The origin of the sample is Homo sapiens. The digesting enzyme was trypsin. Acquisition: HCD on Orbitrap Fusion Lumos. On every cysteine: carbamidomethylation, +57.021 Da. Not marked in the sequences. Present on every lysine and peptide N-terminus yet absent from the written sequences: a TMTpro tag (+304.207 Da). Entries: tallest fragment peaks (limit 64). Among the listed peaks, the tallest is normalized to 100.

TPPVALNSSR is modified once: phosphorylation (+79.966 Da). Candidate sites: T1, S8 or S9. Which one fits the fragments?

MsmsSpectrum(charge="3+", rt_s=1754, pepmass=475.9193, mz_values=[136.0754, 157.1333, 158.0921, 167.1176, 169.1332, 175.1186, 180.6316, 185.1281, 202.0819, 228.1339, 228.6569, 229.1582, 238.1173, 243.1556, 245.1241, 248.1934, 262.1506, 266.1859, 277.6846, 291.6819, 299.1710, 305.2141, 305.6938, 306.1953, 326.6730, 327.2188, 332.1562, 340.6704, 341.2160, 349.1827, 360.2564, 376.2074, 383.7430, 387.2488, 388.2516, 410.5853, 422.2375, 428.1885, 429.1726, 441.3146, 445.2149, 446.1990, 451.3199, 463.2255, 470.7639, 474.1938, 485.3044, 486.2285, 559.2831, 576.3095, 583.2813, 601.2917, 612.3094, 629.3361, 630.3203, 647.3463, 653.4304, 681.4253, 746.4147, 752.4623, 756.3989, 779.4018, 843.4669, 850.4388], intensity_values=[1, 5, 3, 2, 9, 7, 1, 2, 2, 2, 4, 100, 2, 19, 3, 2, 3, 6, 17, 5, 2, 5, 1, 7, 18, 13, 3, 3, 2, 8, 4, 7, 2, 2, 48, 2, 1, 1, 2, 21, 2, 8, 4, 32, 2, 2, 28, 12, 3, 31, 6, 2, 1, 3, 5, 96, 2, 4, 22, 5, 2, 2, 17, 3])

Evidence: y4+ at 463.2255, y5+ at 576.3095 and y6+ at 647.3463. Fits T1. Does not fit S8. When tested against y4+ at 463.2255, y5+ at 576.3095 and y6+ at 647.3463, the placement at T1 holds and the placement at S9 does not. Site = T1; peptide = T[+79.9663]PPVALNSSR.

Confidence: 99%
Labelled peaks: 175.1186: y1+; 262.1506: y2+; 349.1827: y3+; 463.2255: y4+; 576.3095: y5+; 647.3463: y6+; 746.4147: y7+; 843.4669: y8+; 422.2375: y8++; 470.7639: y9++; 486.2285: b1+; 583.2813: b2+; 779.4018: b4+; 850.4388: b5+; 158.0921: y1-NH3+; 245.1241: y2-NH3+; 332.1562: y3-NH3+; 445.2149: y4-H2O+; 446.1990: y4-NH3+; 559.2831: y5-NH3+; 629.3361: y6-H2O+; 630.3203: y6-NH3+; 485.3044: b2-H3PO4+; 681.4253: b4-H3PO4+; 752.4623: b5-H3PO4+; 157.1333: int. AL-CO; 185.1281: int. AL; 202.0819: int. NS; 228.1339: int. LN; 299.1710: int. ALN; 305.2141: cleaved tag